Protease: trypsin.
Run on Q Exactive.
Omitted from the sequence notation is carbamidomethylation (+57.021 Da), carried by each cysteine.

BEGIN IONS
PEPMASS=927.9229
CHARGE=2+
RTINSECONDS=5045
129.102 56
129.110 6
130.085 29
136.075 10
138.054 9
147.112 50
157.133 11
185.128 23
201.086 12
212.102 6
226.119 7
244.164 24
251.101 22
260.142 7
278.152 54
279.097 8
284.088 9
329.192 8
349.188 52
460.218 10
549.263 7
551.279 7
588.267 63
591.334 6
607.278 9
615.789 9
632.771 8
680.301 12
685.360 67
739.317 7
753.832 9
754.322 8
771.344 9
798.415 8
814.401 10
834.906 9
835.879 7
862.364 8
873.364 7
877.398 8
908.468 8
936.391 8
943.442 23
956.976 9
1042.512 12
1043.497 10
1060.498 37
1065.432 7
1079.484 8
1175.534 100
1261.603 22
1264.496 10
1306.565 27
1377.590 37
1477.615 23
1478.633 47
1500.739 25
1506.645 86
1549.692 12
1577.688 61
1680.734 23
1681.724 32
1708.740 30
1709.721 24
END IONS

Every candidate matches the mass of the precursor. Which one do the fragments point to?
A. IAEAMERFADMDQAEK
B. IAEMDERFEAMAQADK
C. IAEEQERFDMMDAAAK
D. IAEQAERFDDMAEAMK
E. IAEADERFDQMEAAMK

Which one? D, IAEQAERFDDMAEAMK.

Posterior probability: 0.99
Marked peaks: {"1175.534": "b10", "1506.645": "b13", "588.267": "b10 2+", "1577.688": "b14", "129.102": "y1-H2O", "278.152": "y2", "349.188": "y3", "147.112": "y1", "1377.590": "b12", "1060.498": "b9", "1681.724": "a15 M+1", "1708.740": "b15", "130.085": "y1-NH3", "1306.565": "b11", "1680.734": "a15", "185.128": "b2", "680.301": "y6", "201.086": "int(AE)", "1042.512": "b9-H2O", "1549.692": "a14", "157.133": "a2", "460.218": "y4-H2O", "1043.497": "b9-NH3", "771.344": "y13 2+", "607.278": "y10 2+", "753.832": "b13 2+", "862.364": "y15-H2O 2+", "798.415": "b7", "549.263": "y5", "260.142": "y2-H2O"}